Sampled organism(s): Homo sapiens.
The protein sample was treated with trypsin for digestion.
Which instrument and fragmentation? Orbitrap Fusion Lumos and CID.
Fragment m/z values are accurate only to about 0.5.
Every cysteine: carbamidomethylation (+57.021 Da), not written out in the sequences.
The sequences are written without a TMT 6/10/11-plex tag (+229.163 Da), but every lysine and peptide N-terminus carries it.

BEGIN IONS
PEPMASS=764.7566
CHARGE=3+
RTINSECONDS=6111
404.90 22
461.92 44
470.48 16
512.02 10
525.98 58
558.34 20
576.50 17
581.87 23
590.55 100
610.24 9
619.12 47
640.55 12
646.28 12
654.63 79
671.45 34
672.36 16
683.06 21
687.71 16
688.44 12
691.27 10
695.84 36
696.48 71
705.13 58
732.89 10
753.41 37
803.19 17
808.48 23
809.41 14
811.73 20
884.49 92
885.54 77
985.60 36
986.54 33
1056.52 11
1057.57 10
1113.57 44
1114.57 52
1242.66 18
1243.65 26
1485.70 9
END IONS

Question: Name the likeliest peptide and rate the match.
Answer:
1. GALSIHNQEGATPVSLALER - firm, 99%

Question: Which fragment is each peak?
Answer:
ion	m/z
b6²⁺	404.90
b7²⁺	461.92
b8²⁺	525.98
b4	558.34
b9²⁺	590.55
b10²⁺	619.12
b11²⁺	654.63
b5	671.45
b5 M+1	672.36
y6	688.44
b12-H2O²⁺	695.84
b12²⁺	705.13
b13²⁺	753.41
b14²⁺	803.19
b6	808.48
b6 M+1	809.41
y15²⁺	811.73
y8	884.49
y9	985.60
y10	1056.52
y11	1113.57
y12	1242.66

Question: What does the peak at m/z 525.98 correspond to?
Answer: m/z 525.98: b8²⁺, the first 8 residues (GALSIHNQ), charge 2+.

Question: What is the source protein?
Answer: A-kinase anchor protein 13 (AKAP13, Q12802), residues 191 to 210.